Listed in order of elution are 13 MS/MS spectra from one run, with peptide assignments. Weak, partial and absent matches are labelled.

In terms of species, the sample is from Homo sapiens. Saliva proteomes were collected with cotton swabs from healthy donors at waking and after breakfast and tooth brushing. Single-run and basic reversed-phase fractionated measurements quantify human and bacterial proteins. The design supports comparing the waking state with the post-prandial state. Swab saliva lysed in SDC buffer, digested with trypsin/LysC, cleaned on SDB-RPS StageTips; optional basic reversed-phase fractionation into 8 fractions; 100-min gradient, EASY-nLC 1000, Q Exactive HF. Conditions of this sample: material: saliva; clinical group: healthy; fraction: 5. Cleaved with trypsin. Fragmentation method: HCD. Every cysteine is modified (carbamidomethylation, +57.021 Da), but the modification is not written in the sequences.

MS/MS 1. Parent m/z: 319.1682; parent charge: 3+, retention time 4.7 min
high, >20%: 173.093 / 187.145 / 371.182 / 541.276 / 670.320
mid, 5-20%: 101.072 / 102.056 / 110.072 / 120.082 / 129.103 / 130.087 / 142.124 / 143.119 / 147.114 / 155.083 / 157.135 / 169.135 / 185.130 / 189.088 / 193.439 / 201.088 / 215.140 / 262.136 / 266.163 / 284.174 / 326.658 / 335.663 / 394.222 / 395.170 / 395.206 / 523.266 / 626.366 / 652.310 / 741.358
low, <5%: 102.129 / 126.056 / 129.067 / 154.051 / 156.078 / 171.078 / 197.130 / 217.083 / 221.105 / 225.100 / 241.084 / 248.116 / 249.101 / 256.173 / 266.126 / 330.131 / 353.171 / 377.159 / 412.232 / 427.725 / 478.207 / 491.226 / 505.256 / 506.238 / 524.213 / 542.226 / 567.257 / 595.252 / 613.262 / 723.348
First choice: TLAEEQHK [99%]
Calculated monoisotopic mass: 954.4771 Da
Bonds covered: 7 of 7
What each peak is: 187.145 is a2, 173.093 is internal AE-28, 371.182 is y6^2, 541.276 is y4, 670.320 is y5, 326.658 is y5-18^2, 284.174 is y2, 201.088 is internal AE, 741.358 is y6, 101.072 is imm. Q, 110.072 is imm. H, 102.056 is imm. E, 157.135 is internal LA-28, 147.114 is y1, 523.266 is y4-18, 652.310 is y5-18, 129.103 is y1-18, 215.140 is b2, 266.163 is y2-18, 130.087 is y1-17, 395.206 is y3-17, 185.130 is internal LA, 395.170 is internal EQH, 335.663 is y5^2, 262.136 is y4-18^2, 394.222 is y3-18, 524.213 is internal EEQH, 412.232 is y3, 427.725 is y7^2, 197.130 is b2-18, 377.159 is internal EQH-18, 723.348 is y6-18, 330.131 is internal AEE, 266.126 is internal QH

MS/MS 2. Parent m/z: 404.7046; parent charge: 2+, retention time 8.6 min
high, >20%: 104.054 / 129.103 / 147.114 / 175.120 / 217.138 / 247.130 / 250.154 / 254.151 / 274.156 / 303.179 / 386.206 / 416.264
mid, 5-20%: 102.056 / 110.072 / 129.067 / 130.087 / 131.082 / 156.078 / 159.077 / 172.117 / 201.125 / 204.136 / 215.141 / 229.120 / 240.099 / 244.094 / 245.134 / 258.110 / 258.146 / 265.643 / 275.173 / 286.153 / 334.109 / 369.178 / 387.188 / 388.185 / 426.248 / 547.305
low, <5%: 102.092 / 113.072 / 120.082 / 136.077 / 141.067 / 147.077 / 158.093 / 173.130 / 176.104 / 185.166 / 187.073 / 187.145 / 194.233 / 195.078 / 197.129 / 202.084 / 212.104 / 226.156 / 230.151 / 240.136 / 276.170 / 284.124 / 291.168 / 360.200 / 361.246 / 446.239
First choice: [Carbamyl]-MSMLVGK [35%]
What each peak is: 104.054 is imm. M, 147.114 is y1, 129.103 is y1-18, 130.087 is y1-17, 204.136 is y2

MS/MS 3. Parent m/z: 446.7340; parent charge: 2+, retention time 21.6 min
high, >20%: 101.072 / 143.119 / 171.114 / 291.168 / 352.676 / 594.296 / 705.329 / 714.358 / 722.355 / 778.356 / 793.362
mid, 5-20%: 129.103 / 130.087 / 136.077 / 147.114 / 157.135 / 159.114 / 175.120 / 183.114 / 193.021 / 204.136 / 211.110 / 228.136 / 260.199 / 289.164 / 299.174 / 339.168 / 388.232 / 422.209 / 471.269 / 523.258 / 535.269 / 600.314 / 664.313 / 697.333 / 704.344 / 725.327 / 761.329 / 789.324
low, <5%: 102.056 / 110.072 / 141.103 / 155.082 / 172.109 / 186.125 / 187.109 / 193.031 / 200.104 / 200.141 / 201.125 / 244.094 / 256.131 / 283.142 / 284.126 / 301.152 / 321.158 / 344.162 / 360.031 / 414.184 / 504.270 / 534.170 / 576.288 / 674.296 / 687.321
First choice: AVQATMSGK [99%]
Calculated monoisotopic mass: 891.4484 Da
Bonds covered: 7 of 8
What each peak is: 143.119 is a2, 722.355 is y7, 594.296 is y6, 705.329 is y7-17, 352.676 is y7-18^2, 291.168 is y3, 171.114 is b2, 101.072 is imm. Q, 523.258 is y5, 129.103 is y1-18, 228.136 is internal VQ, 147.114 is y1, 204.136 is y2, 704.344 is y7-18, 422.209 is y4, 299.174 is b3, 130.087 is y1-17, 200.141 is internal VQ-28, 187.109 is y2-17, 200.104 is internal QA, 283.142 is internal QAT-18, 186.125 is y2-18, 301.152 is internal QAT, 172.109 is internal QA-28, 576.288 is y6-18

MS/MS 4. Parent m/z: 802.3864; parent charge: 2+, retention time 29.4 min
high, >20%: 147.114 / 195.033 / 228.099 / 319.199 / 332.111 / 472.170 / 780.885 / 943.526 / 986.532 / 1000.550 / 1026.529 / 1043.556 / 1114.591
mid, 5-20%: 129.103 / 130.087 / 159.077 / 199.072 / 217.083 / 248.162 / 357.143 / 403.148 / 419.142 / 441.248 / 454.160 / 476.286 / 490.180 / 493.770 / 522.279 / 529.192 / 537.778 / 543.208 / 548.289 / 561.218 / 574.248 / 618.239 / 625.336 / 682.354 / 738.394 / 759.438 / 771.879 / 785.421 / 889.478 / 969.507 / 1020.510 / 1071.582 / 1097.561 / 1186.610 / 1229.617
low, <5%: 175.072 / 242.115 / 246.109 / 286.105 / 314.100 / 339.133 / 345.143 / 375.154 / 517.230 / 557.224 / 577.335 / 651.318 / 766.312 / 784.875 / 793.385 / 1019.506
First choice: ASSEDAGPSPQ[Deamidated]TRATK [85%]; ASSEDAGPSPQTR[Deamidated]ATK [15%]
Calculated monoisotopic mass: 1602.7485 Da
Bonds covered: 10 of 15
What each peak is (best match): 1043.556 is y10, 986.532 is y9, 332.111 is internal SED, 1114.591 is y11, 1026.529 is y10-17, 228.099 is b3-18, 319.199 is y3, 147.114 is y1, 472.170 is b5-18, 618.239 is b7, 490.180 is b5, 969.507 is y9-17, 217.083 is internal SE, 1229.617 is y12, 129.103 is y1-18, 543.208 is b6-18, 248.162 is y2, 785.421 is y7-17, 889.478 is y8, 1097.561 is y11-17, 561.218 is b6, 419.142 is internal SSED, 357.143 is b4-18, 159.077 is b2, 199.072 is internal SE-18, 130.087 is y1-17, 493.770 is y9^2, 522.279 is y10^2, 403.148 is internal SEDA, 375.154 is b4, 793.385 is p-18^2, 314.100 is internal SED-18, 242.115 is internal GPS, 246.109 is b3, 175.072 is internal SS

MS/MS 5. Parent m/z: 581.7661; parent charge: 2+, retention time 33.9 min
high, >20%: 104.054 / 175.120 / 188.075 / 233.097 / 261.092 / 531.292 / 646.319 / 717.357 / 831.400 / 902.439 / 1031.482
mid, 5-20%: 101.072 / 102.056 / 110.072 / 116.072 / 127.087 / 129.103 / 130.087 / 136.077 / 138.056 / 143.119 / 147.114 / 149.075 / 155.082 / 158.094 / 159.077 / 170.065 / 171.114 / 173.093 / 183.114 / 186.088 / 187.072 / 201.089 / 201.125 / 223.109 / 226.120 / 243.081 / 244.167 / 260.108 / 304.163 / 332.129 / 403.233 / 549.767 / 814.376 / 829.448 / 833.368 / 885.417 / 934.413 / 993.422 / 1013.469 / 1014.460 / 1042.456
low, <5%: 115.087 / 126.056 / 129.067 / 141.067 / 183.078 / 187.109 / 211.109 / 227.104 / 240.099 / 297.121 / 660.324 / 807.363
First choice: MQ[Deamidated]ANADQVER [99%]
Calculated monoisotopic mass: 1161.5084 Da
Bonds covered: 9 of 9
What each peak is: 902.439 is y8, 261.092 is b2, 233.097 is a2, 104.054 is imm. M, 831.400 is y7, 717.357 is y6, 646.319 is y5, 175.120 is y1, 531.292 is y4, 1031.482 is y9, 102.056 is imm. E, 332.129 is b3, 304.163 is y2, 403.233 is y3, 885.417 is y8-17, 1014.460 is y9-17, 186.088 is internal AN, 159.077 is internal AD-28, 173.093 is internal Q[Deamidated]A-28, 201.089 is internal Q[Deamidated]A, 1013.469 is y9-18, 814.376 is y7-17, 101.072 is imm. Q, 243.081 is b2-18, 158.094 is y1-17, 187.072 is internal AD

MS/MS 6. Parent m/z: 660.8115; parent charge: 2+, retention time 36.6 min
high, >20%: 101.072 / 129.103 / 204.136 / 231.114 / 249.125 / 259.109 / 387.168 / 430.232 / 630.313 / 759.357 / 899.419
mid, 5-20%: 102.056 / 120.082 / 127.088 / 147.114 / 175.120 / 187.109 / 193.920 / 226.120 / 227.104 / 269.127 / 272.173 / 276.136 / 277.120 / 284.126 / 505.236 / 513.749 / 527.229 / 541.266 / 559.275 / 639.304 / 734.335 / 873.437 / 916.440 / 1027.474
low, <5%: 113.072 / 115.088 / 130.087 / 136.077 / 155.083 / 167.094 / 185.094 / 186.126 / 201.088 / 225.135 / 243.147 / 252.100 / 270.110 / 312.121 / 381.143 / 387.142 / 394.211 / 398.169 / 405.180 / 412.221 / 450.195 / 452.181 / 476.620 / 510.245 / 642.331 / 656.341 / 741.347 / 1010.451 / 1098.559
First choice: EFQR[Deamidated]EAEPEGK [99%]
Calculated monoisotopic mass: 1319.5994 Da
Bonds covered: 8 of 10
What each peak is: 430.232 is y4, 630.313 is y6, 759.357 is y7, 387.168 is b3-18, 204.136 is y2, 249.125 is a2, 101.072 is imm. Q, 899.419 is y8-17, 129.103 is y1-18, 259.109 is b2-18, 147.114 is y1, 541.266 is y5-18, 276.136 is internal FQ, 120.082 is imm. F, 559.275 is y5, 513.749 is y9-18^2, 916.440 is y8, 187.109 is y2-17, 284.126 is internal PEG, 102.056 is a1, 277.120 is b2, 227.104 is internal EP, 1027.474 is y9-17, 186.126 is y2-18, 741.347 is y7-18, 412.221 is y4-18, 201.088 is internal EA, 130.087 is y1-17, 405.180 is b3

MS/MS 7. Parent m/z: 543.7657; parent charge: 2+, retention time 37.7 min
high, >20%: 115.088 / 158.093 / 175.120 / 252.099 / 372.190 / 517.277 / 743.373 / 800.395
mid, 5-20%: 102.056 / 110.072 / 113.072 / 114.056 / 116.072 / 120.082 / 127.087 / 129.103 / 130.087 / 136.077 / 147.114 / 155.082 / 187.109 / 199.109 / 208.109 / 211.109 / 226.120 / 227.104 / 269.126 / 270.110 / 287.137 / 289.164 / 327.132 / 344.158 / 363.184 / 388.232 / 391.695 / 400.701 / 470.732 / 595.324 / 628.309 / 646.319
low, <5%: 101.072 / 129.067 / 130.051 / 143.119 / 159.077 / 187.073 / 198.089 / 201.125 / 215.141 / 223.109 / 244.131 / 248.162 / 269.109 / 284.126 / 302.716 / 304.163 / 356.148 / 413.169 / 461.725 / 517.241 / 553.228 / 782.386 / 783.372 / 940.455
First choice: [Carbamyl]-SRGPEEVNR [90%]
Calculated monoisotopic mass: 1085.5214 Da
Bonds covered: 7 of 8
What each peak is: 800.395 is y7, 743.373 is y6, 372.190 is y6^2, 158.093 is y1-17, 517.277 is y4, 175.120 is y1, 400.701 is y7^2, 646.319 is y5, 388.232 is y3, 289.164 is y2, 155.082 is internal GP, 127.087 is internal GP-28, 227.104 is internal PE, 102.056 is imm. E, 628.309 is y5-18, 363.184 is y6-18^2, 199.109 is internal PE-28, 391.695 is y7-18^2, 284.126 is internal GPE, 783.372 is y7-17, 356.148 is internal PEE, 413.169 is internal GPEE, 782.386 is y7-18

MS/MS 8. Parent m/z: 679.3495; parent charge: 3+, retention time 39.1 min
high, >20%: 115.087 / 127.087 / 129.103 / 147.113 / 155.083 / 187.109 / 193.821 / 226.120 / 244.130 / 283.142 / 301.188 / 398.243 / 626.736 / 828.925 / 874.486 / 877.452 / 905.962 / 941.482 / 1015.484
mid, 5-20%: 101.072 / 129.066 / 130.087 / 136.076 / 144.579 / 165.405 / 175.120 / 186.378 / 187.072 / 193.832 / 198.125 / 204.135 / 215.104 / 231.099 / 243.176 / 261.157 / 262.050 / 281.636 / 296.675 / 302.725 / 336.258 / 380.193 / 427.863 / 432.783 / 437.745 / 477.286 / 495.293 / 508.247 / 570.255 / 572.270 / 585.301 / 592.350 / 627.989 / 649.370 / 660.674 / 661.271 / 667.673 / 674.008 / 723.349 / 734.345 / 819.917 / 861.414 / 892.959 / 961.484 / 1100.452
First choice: PQGPPQQ[Deamidated]EGNKPQGPPPPGK [50%]; PQGPPQ[Deamidated]QEGNKPQGPPPPGK [35%]; PQGPPQQEGN[Deamidated]KPQGPPPPGK [15%]
What each peak is (best match): 127.087 is internal GP-28, 226.120 is b2, 905.962 is y18^2, 874.486 is y9, 129.103 is y1-18, 155.083 is internal GP, 877.452 is y17^2, 283.142 is b3, 828.925 is y16^2, 187.109 is y2-17, 398.243 is y4, 147.113 is y1, 301.188 is y3, 819.917 is y16-18^2, 437.745 is y9^2, 649.370 is y7, 198.125 is a2, 592.350 is y6, 130.087 is y1-17, 961.484 is y19-17^2, 495.293 is y5, 585.301 is y17^3, 187.072 is internal EG, 380.193 is b4, 734.345 is b7, 101.072 is imm. Q, 204.135 is y2, 296.675 is y6^2

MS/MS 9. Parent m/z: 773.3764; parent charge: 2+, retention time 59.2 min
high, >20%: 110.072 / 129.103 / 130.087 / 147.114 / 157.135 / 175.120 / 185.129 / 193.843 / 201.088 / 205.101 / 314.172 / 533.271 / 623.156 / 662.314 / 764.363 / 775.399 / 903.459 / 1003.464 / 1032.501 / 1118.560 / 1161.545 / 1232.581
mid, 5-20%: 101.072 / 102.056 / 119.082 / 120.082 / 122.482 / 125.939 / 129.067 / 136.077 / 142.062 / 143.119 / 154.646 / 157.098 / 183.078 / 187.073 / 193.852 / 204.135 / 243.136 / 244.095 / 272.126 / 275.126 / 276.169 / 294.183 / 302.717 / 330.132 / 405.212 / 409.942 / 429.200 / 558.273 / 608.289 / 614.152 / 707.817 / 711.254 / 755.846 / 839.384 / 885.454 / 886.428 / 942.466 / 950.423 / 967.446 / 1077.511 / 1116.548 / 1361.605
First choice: LAQ[Deamidated]AEEQLEQETR [99%]
Calculated monoisotopic mass: 1544.7318 Da
Bonds covered: 11 of 12
What each peak is: 1032.501 is y8, 185.129 is b2, 1161.545 is y9, 1232.581 is y10, 775.399 is y6, 157.135 is a2, 662.314 is y5, 314.172 is b3, 903.459 is y7, 201.088 is internal AQ[Deamidated], 175.120 is y1, 533.271 is y4, 276.169 is y2, 405.212 is y3, 886.428 is y7-17, 101.072 is imm. Q, 102.056 is imm. E, 330.132 is internal Q[Deamidated]AE, 243.136 is internal LE, 272.126 is internal AQ[Deamidated]A, 885.454 is y7-18

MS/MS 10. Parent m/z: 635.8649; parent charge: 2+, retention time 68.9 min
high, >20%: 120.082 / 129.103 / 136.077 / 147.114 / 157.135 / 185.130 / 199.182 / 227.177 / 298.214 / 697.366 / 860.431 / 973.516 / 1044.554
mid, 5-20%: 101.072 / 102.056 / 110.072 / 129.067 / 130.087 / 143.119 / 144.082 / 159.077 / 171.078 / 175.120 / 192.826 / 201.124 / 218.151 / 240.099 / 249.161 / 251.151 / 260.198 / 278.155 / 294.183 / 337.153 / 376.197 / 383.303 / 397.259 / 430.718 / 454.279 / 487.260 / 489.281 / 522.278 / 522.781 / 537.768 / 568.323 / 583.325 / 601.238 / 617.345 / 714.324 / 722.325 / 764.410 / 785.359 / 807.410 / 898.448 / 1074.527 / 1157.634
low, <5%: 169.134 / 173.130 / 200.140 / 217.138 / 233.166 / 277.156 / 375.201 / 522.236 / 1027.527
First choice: LLALYNQ[Deamidated]GHIK [95%]
Calculated monoisotopic mass: 1269.7081 Da
Bonds covered: 10 of 10
What each peak is: 199.182 is a2, 1044.554 is y9, 227.177 is b2, 860.431 is y7, 298.214 is b3, 973.516 is y8, 697.366 is y6, 157.135 is internal LA-28, 136.077 is imm. Y, 147.114 is y1, 129.103 is y1-18, 185.130 is internal LA, 110.072 is imm. H, 130.087 is y1-17, 454.279 is y4, 249.161 is internal LY-28, 522.781 is y9^2, 1157.634 is y10, 397.259 is y3, 583.325 is y5, 260.198 is y2, 430.718 is y7^2, 487.260 is y8^2, 251.151 is internal HI, 277.156 is internal LY, 1027.527 is y9-17

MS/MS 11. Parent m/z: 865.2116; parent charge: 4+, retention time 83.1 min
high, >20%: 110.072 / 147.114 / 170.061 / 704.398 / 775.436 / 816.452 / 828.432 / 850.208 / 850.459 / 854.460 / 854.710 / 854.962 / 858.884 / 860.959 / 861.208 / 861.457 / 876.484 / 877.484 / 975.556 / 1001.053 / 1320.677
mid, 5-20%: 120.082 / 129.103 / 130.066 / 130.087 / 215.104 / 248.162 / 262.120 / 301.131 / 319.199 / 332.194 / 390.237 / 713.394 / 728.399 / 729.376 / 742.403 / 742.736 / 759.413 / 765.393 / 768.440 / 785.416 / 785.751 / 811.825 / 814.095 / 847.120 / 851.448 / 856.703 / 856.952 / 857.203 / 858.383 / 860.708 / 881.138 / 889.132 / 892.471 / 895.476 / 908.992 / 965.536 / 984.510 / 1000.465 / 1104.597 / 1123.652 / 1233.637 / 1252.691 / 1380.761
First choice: LREQLQLLEEQ[Deamidated]HRAALAHSEEVTASQVAATK [90%]; LREQLQLLEEQHR[Deamidated]AALAHSEEVTASQVAATK [10%]
Calculated monoisotopic mass: 3456.7961 Da
Bonds covered: 19 of 30
What each peak is (best match): 861.457 is b22^3, 861.208 is p-17^4 M+1, 860.959 is p-17^4, 876.484 is y9, 110.072 is imm. H, 828.432 is b21^3, 704.398 is y7, 1001.053 is b17^2, 975.556 is y10, 1320.677 is y13, 147.114 is y1, 775.436 is y8, 1104.597 is y11, 785.751 is b20^3 M+1, 248.162 is y2, 129.103 is y1-18, 742.736 is b19^3 M+1, 390.237 is y4, 1233.637 is y12, 860.708 is p-18^4, 713.394 is b18^3, 856.952 is y17^2, 892.471 is y18^2, 319.199 is y3, 965.536 is b16^2, 908.992 is b15^2, 1123.652 is b9, 729.376 is y14^2, 785.416 is b20^3, 130.087 is y1-17, 768.440 is b6, 742.403 is b19^3, 1252.691 is b10

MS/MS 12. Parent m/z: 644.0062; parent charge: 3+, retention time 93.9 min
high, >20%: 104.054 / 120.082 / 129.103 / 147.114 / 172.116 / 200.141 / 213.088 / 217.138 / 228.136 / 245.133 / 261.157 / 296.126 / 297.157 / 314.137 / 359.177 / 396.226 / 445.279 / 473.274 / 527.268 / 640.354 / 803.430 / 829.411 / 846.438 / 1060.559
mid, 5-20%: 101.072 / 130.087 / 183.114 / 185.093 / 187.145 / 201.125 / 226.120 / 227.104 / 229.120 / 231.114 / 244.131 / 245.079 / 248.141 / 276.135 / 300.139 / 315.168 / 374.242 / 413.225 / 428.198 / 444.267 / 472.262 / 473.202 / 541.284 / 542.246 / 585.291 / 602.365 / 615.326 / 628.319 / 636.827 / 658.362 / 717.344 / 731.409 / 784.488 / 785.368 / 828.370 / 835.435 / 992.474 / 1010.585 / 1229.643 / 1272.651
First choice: MINLSVPDTIDER[Deamidated]AINK [99%]
Calculated monoisotopic mass: 1928.9877 Da
Bonds covered: 12 of 16
What each peak is: 217.138 is a2, 200.141 is internal IN-28, 359.177 is b3, 846.438 is y7, 228.136 is internal IN, 261.157 is y2, 297.157 is internal NLS-18, 445.279 is y4, 213.088 is internal PD, 640.354 is b6-18, 829.411 is y7-17, 129.103 is y1-18, 314.137 is internal PDT, 245.133 is b2, 1060.559 is y9, 104.054 is imm. M, 147.114 is y1, 296.126 is internal PDT-18, 472.262 is b4, 541.284 is b5-18, 542.246 is internal PDTID, 201.125 is internal LS, 374.242 is y3, 731.409 is y6, 835.435 is b15^2, 628.319 is y11-17^2, 636.827 is y11^2, 658.362 is b6, 130.087 is y1-17, 1272.651 is y11, 183.114 is internal LS-18, 229.120 is internal ID, 244.131 is y2-17, 473.202 is internal DER[Deamidated]A, 185.093 is internal PD-28, 602.365 is y5, 444.267 is a4, 315.168 is internal NLS, 245.079 is internal DE

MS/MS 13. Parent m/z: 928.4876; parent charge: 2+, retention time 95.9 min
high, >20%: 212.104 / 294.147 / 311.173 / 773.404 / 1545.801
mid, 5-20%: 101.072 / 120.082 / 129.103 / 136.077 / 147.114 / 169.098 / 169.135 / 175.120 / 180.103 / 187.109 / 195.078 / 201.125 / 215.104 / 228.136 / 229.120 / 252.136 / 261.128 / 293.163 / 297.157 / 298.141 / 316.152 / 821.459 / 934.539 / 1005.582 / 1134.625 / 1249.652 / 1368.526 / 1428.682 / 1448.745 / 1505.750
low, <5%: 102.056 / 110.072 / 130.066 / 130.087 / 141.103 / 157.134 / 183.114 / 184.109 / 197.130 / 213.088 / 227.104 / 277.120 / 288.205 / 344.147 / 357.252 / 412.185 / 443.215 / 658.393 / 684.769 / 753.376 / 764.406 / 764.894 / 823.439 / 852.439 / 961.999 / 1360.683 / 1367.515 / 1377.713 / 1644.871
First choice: NPVPAQDEALYQ[Deamidated]QLLR [55%]; NPVPAQDEALYQQ[Deamidated]LLR [40%]
What each peak is (best match): 1545.801 is y13, 311.173 is b3, 294.147 is b3-17, 212.104 is b2, 773.404 is y13^2, 136.077 is imm. Y, 175.120 is y1, 195.078 is b2-17, 821.459 is y6, 1249.652 is y10, 1134.625 is y9, 293.163 is b3-18, 297.157 is internal PAQ, 1005.582 is y8, 934.539 is y7, 1448.745 is y12, 101.072 is imm. Q, 169.098 is internal PA, 169.135 is internal PV-28, 1377.713 is y11, 412.185 is internal PAQD, 288.205 is y2, 184.109 is a2, 197.130 is internal PV, 1360.683 is y11-17, 1644.871 is y14, 658.393 is y5, 141.103 is internal PA-28, 102.056 is imm. E, 764.406 is y13-18^2, 764.894 is y13-17^2